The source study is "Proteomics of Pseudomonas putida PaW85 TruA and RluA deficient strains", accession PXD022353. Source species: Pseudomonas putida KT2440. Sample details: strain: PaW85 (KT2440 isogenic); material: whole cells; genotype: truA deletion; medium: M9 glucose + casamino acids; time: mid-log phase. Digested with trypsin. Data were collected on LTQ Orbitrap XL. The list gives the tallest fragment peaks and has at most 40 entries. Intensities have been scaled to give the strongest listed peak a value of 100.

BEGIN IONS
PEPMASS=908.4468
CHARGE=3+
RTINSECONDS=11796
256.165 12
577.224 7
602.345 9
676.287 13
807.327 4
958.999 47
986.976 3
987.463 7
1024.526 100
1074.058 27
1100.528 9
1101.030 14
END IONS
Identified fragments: {"1024.526": "y_19++", "958.999": "y_18++", "1074.058": "y_20++", "1101.030": "b_20-H2O++", "676.287": "b_6", "577.224": "b_5", "807.327": "b_7"}
Call: ADFDQVMVPNYSPAAFIPVRGEGSR
Estimated confidence: 60%
Other candidates: none found
Neutral mass: 2722.319 Da